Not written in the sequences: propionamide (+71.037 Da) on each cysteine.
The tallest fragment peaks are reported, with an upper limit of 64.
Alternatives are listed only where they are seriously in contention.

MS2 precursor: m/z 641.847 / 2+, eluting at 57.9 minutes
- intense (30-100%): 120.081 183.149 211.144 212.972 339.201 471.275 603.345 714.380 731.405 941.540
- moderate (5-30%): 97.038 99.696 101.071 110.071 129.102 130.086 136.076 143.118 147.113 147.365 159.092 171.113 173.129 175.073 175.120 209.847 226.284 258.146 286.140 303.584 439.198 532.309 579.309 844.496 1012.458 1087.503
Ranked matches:
* [Gln->pyro-Glu]-QMVPLQASAQVK (99%)
Modifications: cyclisation to pyroglutamate on the N-terminus; Molecular formula: C56H95N15O17S; Cleavages seen: 6 of 11; Source protein: Solute carrier family 22 member 6 (SLC22A6, Q864Z3); Residues: 537-548; Observed mass: 1281.679 Da; Stretches of unproven order: Q1-V3, S8-V11
Peak identities: y1 147.113, y5 532.309, y6 603.345, y7 731.405, y8 844.496, y9 941.540, y9^2+ 471.275, b4 439.198, y1-H2O 129.102, y1-NH3 130.086, y7-NH3 714.380, internal-PL-CO 183.149, internal-PL 211.144, internal-PLQ 339.201, immonium Q 101.071

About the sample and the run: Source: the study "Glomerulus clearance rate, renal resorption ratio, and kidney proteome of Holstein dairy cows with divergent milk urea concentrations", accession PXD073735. Derived from Bos taurus. Conditions of this sample: strain: German Holstein; material: kidney cortex and medulla; medium: total mixed ration, 15% crude protein. Digestion of the proteins employed trypsin. Acquired on Q Exactive HF.